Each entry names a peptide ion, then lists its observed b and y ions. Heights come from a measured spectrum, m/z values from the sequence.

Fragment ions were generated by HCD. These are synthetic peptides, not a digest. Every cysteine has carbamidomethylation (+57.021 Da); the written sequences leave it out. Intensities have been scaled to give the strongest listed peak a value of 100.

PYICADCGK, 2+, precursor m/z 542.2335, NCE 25
147.113 4 y1
204.134 3 y2
261.123 66 b2
364.165 18 y3
374.207 16 b3
412.175 4 y7(2+)
479.192 6 y4
493.707 5 y8(2+)
534.238 6 b4
550.229 15 y5
605.275 2 b5
710.260 63 y6
720.302 9 b6
823.344 100 y7
986.407 40 y8

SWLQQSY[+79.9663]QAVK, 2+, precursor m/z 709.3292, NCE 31
147.113 19 y1
246.181 3 y2
274.119 100 b2
317.218 3 y3
387.203 12 b3
445.277 5 y4
515.261 3 b4
516.232 3 y8(2+)
572.774 8 y9(2+)
688.307 10 y5
775.339 36 y6
903.397 13 y7
1031.456 8 y8
1101.440 2 b8
1144.540 34 y9

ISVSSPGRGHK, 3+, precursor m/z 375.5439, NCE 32
147.113 13 y1
201.123 16 b2
284.172 2 y2
326.188 40 y6(2+)
341.193 3 y3
369.704 18 y7(2+)
413.220 26 y8(2+)
462.754 10 y9(2+)
506.270 17 y10(2+)
554.316 7 y5
651.369 71 y6
738.401 28 y7
825.433 100 y8

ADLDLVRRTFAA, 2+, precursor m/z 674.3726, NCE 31
161.092 3 y2
187.071 2 b2
300.155 2 b3
415.182 4 b4
467.285 40 y8(2+)
470.272 2 b8(2+)
520.796 2 b9(2+)
524.799 2 y9(2+)
528.266 2 b5
565.309 2 y5
581.341 100 y10(2+)
594.330 1 b10(2+)
629.849 4 b11(2+)
638.854 26 y11(2+)

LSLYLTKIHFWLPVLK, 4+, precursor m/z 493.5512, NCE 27
147.113 7 y1
201.123 22 b2
228.663 3 y4(2+)
260.197 5 y2
451.779 4 y7(2+)
456.318 18 y4
477.271 2 b4
498.978 2 y12(3+)
520.308 2 y8(2+)
535.324 3 b9(2+)
538.313 2 b13(3+)
553.332 25 y13(3+)
569.402 7 y5
576.850 2 y9(2+)
591.027 27 y14(3+)
608.858 3 b10(2+)
620.038 100 y15(3+)
640.898 3 y10(2+)
691.421 20 y11(2+)
701.898 4 b11(2+)
747.963 33 y12(2+)
755.481 7 y6
758.440 4 b12(2+)
829.495 54 y13(2+)
856.500 2 b14(2+)
902.550 4 y7
1039.609 5 y8
1152.693 1 y9

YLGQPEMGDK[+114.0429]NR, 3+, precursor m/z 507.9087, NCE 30
175.119 4 y1
277.155 14 b2
289.162 3 y2
323.667 2 y4(2+)
334.176 3 b3
352.178 1 y5(2+)
417.698 4 y6(2+)
462.235 7 b4
530.746 100 y8(2+)
559.287 3 b5
594.775 1 y9(2+)
623.286 3 y10(2+)
646.327 5 y4
679.828 2 y11(2+)
688.330 4 b6
703.348 33 y5
834.389 31 y6
963.431 8 y7
1060.484 37 y8

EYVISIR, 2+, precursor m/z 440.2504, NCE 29
175.119 13 y1
244.663 2 y4(2+)
288.203 7 y2
293.113 14 b2
294.197 2 y5(2+)
375.235 94 y3
392.182 2 b3
488.319 100 y4
587.388 65 y5
750.451 4 y6

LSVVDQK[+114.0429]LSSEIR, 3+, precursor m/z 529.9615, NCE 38
175.119 20 y1
201.123 20 b2
288.203 29 y2
300.192 4 b3
417.246 8 y3
473.769 4 y7(2+)
504.278 23 y4
514.287 3 b5
537.799 2 y8(2+)
591.310 100 y5
595.312 4 y9(2+)
642.346 3 b6
644.846 3 y10(2+)
704.394 74 y6
946.532 26 y7
1074.590 10 y8
1189.617 25 y9
1288.686 6 y10

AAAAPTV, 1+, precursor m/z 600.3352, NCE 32
143.081 7 b2
214.119 43 b3
219.134 14 y2
285.156 10 b4
316.187 100 y3
382.208 2 b5
387.224 7 y4
483.256 1 b6

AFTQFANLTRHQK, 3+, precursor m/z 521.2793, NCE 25
219.113 16 b2
320.160 3 b3
448.757 1 y7(2+)
484.275 7 y8(2+)
557.809 29 y9(2+)
621.839 23 y10(2+)
669.379 1 y5
672.363 100 y11(2+)
708.363 2 b12(2+)
745.897 5 y12(2+)

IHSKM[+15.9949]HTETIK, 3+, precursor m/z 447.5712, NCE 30
147.113 69 y1
251.150 100 b2
260.197 11 y2
338.182 5 b3
361.245 12 y3
364.701 17 y6(2+)
438.218 7 y7(2+)
490.287 12 y4
502.266 6 y8(2+)
541.258 31 b9(2+)
545.782 90 y9(2+)
591.335 38 y5
597.800 6 b10(2+)
614.311 56 y10(2+)
728.394 25 y6
875.429 15 y7

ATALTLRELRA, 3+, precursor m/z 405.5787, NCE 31
173.092 11 b2
359.240 9 y3
379.238 3 y6(2+)
429.761 14 y7(2+)
486.303 58 y8(2+)
488.283 2 y4
521.822 100 y9(2+)
563.341 4 b10(2+)
572.346 38 y10(2+)